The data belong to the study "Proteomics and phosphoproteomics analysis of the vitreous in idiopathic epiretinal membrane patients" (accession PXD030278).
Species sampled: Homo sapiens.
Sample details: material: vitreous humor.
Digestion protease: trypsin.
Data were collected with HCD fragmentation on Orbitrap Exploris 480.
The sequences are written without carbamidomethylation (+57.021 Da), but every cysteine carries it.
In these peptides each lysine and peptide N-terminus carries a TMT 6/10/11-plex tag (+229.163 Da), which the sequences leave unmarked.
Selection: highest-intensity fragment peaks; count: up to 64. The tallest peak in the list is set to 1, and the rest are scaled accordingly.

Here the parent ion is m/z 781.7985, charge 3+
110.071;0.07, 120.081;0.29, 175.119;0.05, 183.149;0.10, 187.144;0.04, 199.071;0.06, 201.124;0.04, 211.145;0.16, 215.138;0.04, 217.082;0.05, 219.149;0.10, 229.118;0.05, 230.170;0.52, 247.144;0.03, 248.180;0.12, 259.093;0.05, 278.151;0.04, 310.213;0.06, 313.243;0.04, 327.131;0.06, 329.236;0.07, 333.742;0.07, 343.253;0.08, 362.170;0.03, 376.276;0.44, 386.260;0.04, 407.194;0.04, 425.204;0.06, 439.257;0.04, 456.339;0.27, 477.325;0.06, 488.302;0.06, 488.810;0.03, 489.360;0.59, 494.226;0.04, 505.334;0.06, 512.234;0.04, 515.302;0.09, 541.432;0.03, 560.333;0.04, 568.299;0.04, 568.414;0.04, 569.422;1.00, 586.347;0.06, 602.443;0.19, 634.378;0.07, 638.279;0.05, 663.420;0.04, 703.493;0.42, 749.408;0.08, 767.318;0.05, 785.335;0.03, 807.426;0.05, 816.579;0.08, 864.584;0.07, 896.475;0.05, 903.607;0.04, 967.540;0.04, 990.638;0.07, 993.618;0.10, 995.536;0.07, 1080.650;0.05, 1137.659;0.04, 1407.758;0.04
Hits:
1) LLLPPTESGSESSITILK (confidence 99%)
Modified residues: only the fixed ones
Theoretical neutral mass: 2342.3714 Da
Error: +1.0 ppm
From protein: Neural cell adhesion molecule L1-like protein (CHL1, O00533)
Protein positions: 237-254
Taxon: Homo sapiens
Residues whose order the peaks leave open: P4-T6, G9-E11
Annotated peaks: {"y1": 376.276, "y2": 489.360, "y3": 602.443, "y4": 703.493, "y5": 816.579, "y6": 903.607, "y7": 990.638, "b1": 343.253, "b2": 456.339, "b3": 569.422, "b6": 864.584, "b7": 993.618, "b8": 1080.650, "a3": 541.432, "int. LP-CO": 183.149, "int. IT-CO": 187.144, "int. ES-H2O": 199.071, "int. SI": 201.124, "int. LP": 211.145, "int. IT": 215.138, "int. ES": 217.082, "int. PPTE": 425.204, "int. PPTES": 512.234, "tag ion": 230.170}